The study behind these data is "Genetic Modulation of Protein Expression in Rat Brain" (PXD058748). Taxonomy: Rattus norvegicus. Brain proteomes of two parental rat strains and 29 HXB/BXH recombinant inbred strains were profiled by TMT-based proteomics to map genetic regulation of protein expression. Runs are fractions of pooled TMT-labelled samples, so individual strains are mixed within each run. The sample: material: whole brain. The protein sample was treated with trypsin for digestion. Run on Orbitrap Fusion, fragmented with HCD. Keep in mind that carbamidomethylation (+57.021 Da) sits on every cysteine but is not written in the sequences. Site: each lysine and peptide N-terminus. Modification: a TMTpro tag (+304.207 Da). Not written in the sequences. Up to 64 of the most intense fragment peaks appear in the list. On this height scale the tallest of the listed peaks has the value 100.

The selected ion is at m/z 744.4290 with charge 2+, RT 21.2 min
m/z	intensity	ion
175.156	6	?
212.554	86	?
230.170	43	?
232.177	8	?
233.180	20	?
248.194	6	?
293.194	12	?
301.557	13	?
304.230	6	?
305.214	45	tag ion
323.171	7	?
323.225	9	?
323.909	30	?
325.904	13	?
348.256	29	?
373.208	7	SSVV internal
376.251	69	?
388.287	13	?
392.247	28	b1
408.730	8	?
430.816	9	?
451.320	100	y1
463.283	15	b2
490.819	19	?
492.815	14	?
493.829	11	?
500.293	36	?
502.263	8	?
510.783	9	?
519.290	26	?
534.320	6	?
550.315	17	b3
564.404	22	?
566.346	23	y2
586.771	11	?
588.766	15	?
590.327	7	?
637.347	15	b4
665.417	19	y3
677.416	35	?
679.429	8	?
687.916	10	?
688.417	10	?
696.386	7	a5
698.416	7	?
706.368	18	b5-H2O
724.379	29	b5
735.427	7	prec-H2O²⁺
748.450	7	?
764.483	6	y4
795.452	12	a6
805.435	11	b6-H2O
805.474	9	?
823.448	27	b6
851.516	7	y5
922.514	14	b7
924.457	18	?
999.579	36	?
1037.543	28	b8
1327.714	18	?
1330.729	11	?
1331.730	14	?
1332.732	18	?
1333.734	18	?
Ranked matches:
1. SASSSVVDK [secure]
Mods: only the fixed ones; Precursor mass error: -3.6 ppm; Intensity explained: 35%; Backbone bonds with an ion: 8 of 8; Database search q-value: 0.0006; Measured neutral mass: 1486.843 Da; Residues the ladder does not order: none